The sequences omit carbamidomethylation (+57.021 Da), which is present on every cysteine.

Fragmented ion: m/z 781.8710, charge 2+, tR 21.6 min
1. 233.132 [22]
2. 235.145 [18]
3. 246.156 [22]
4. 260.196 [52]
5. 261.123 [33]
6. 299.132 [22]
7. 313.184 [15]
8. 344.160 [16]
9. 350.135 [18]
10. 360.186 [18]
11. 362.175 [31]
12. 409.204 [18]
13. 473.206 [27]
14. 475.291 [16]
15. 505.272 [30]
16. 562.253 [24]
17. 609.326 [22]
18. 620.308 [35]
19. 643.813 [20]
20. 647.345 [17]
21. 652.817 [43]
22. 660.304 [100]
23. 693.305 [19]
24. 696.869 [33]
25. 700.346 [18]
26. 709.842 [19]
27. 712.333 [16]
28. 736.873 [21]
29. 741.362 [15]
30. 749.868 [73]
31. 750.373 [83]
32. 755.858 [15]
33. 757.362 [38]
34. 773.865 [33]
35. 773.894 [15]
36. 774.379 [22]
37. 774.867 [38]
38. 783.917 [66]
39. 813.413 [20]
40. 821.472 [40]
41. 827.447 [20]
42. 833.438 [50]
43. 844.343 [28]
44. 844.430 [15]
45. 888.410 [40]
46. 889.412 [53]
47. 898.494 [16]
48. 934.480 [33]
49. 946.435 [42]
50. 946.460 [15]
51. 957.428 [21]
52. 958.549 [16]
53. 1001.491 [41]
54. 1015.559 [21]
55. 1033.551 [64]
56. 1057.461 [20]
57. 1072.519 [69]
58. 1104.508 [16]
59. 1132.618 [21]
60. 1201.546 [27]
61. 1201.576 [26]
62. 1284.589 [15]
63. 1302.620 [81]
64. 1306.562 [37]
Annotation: [(505.272, "y(4)"), (620.308, "y(5) +D"), (757.362, "y(6) +H"), (888.410, "y(7) +M"), (1001.491, "y(8) +I"), (1072.519, "y(9) +A"), (1201.576, "y(10) +E"), (1302.620, "y(11) +T"), (261.123, "b(2) +M[Oxidation]L"), (362.175, "b(3) +T"), (562.253, "b(5) +EA"), (1284.589, "y(11)-H2O"), (344.160, "b(3)-H2O"), (473.206, "b(4)-H2O"), (233.132, "a(2)")]
Proposed sequence: M[Oxidation]LTEAIMHDCVVK [99%]
Modifications: oxidation on M1; Theoretical neutral mass: 1561.7303 Da; Share of listed intensity explained: 27%; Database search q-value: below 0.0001; Stretches of unproven order: M1-L2, C10-K13

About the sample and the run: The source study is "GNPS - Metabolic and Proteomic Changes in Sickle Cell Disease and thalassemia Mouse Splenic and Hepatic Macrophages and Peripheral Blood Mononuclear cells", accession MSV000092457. The material is from Mus musculus. Sample conditions: material: spleen macrophages; health: beta-thalassemia; genotype: Hbbth3/+ (heterozygous beta1/beta2 globin deletion). The digest was prepared with trypsin. The peptides were measured on timsTOF Pro 2.